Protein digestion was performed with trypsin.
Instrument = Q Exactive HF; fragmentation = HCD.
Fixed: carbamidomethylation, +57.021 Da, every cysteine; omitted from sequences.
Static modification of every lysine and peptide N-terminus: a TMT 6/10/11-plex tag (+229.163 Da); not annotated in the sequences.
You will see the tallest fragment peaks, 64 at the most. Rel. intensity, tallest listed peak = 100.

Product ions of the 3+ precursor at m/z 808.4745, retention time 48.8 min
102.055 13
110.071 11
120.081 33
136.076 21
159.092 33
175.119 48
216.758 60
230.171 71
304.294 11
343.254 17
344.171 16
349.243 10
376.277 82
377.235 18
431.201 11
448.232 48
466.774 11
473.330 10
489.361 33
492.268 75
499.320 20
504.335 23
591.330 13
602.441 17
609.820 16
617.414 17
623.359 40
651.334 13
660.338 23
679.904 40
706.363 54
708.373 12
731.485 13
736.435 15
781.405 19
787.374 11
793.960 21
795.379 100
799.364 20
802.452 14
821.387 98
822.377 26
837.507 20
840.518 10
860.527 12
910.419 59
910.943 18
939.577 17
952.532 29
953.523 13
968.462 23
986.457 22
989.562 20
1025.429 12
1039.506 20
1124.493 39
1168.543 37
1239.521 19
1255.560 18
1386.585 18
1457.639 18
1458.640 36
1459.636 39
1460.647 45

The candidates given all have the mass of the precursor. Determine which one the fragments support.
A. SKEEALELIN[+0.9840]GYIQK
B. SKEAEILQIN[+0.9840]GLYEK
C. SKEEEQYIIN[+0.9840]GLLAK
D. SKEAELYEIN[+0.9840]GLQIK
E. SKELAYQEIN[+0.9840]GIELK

Candidate A: SKEEALELIN[+0.9840]GYIQK. Tally of matched b and y ions: 10 for A, 2 for B, 2 for C, 3 for D and 3 for E.

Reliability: 99%
Identified fragments: 376.277: y1; 504.335: y2; 617.414: y3; 837.507: y5; 952.532: y6; 466.774: b4++; 623.359: b7++; 679.904: b8++; 736.435: b9++; 793.960: b10++; 802.452: prec-H2O+++; 102.055: imm E; 136.076: imm Y; 230.171: intact tag